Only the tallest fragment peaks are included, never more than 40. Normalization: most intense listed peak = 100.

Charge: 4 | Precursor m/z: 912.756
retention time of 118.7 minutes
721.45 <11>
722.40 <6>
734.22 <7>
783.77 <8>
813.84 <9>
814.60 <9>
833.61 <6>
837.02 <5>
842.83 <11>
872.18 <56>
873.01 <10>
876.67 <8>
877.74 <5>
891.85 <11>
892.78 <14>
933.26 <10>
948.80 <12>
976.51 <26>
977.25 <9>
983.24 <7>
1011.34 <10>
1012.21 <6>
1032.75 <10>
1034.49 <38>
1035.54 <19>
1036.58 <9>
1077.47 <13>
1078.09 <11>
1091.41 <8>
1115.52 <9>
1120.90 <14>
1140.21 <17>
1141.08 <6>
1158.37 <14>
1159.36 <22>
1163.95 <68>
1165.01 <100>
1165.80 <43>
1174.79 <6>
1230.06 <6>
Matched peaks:
1034.49,y8
876.67,y12^2
933.26,y13^2
1011.34,y15^2
721.45,b4
814.60,b9^2
892.78,b11^2
872.18,b16^3
1120.90,b22^3
1174.79,y18-H2O^2
722.40,b4 isotope
1035.54,y8 isotope
Candidate: (+304.21)-ISTDK(+304.21)ETN(+0.98)EGVLSVVK(+304.21)PLNYEENR
Assignment confidence: 30%
Could also be: (+304.21)-ISTDK(+304.21)ETNEGVLSVVK(+304.21)PLNYEENR selected as M+1 (20%); (+304.21)-ISTDK(+304.21)ETNEGVLSVVK(+304.21)PLNYEEN(+0.98)R (15%); (+304.21)-ISTDK(+304.21)ETNEGVLSVVK(+304.21)PLN(+0.98)YEENR (5%); anything else (30%)
Measured neutral mass: 3646.995 Da

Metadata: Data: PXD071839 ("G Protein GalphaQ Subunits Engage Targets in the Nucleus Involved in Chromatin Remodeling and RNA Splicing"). The material is from Homo sapiens. Protein cleavage by trypsin. Spectra were recorded on Orbitrap Fusion using CID fragmentation. Fragment m/z values are accurate only to about 0.5.